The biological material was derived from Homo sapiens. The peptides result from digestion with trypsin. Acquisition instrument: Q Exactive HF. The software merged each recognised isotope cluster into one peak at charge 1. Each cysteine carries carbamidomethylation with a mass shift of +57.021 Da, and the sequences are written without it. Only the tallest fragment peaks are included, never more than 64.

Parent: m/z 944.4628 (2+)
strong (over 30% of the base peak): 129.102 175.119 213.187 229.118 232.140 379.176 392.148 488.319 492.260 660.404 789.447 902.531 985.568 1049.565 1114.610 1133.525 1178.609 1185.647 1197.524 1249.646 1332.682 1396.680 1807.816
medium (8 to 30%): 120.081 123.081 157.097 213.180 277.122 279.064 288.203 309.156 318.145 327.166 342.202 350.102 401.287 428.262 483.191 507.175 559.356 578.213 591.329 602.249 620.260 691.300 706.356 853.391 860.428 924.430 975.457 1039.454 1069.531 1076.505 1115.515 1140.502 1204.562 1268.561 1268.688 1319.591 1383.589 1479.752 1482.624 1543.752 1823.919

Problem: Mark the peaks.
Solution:
mz,ion
175.12,y1 +R
288.20,y2 +L
401.29,y3 +I
488.32,y4 +S
559.36,y5 +A
660.40,y6 +T
789.45,y7 +E
902.53,y8 +L
1049.57,y9 +M[Oxidation]
1178.61,y10 +E
1249.65,y11 +A
1396.68,y12 +M[Oxidation]
1543.75,y13 +F
157.10,b2 +GV
985.57,y9-CH4SO
1114.61,y10-CH4SO
1185.65,y11-CH4SO
1332.68,y12-CH4SO
1479.75,y13-CH4SO
327.17,b4-H2O
129.10,a2
483.19,int. STFM[Oxidation]
120.08,imm. F

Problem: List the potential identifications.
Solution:
  GVSTFM[Oxidation]AEM[Oxidation]LETASILR, probability 99%